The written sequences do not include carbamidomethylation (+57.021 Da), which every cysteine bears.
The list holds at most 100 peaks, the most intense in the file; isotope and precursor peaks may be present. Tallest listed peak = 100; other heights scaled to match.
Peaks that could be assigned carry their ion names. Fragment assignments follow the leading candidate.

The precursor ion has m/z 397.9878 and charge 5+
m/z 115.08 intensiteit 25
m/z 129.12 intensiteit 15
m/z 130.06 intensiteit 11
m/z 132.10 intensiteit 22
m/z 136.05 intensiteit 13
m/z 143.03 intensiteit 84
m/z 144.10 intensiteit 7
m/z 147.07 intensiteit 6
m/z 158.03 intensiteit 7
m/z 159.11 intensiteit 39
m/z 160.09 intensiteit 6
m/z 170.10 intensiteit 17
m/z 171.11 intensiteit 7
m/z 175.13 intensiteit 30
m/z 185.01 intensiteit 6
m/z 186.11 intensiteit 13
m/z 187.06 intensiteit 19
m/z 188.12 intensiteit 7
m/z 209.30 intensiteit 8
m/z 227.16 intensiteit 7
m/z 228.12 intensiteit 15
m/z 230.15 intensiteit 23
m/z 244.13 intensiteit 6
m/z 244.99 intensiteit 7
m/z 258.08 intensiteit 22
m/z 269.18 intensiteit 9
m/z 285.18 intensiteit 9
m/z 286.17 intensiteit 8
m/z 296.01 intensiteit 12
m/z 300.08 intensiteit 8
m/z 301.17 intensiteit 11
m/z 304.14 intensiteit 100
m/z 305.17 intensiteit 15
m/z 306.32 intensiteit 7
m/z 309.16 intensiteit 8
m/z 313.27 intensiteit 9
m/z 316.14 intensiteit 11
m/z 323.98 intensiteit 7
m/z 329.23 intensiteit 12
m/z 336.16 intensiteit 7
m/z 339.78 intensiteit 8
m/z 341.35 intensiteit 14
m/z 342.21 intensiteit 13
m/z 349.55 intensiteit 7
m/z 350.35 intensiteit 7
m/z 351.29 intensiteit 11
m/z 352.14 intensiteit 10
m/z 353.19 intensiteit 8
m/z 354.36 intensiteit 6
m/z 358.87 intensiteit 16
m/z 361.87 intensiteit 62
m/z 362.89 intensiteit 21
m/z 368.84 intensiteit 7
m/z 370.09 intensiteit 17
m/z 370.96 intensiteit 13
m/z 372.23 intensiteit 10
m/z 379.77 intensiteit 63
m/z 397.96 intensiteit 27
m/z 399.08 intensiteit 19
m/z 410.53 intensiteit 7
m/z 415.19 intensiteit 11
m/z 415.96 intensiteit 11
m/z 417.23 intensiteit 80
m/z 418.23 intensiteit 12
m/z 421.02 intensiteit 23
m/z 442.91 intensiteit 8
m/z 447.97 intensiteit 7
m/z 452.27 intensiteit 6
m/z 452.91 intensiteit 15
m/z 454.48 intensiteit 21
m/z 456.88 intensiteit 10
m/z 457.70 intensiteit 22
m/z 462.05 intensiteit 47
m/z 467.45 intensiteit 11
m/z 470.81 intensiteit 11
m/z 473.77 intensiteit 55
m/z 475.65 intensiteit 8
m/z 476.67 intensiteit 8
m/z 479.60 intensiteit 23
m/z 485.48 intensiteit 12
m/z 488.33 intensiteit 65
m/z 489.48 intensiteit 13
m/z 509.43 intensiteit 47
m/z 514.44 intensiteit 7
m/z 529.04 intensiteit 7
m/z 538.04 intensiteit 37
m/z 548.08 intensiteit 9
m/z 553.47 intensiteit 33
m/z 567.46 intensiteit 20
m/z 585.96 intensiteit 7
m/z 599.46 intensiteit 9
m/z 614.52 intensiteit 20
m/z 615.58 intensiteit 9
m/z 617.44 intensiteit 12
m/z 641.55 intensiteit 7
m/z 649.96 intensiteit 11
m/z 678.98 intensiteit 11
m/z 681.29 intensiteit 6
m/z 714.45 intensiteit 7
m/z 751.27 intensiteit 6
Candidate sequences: unknown
Observed mass: 1984.903 Da

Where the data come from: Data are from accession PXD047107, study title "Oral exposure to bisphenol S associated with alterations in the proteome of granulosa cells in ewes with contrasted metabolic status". This one is from Ovis aries. Recorded for this sample: strain: Ile-de-France; material: granulosa cells from preovulatory follicles; fraction: gel band 4. The digest was prepared with trypsin. For these measurements the instrument was LTQ Orbitrap Velos. Fragments were measured at unit resolution, so match them within 0.5 m/z.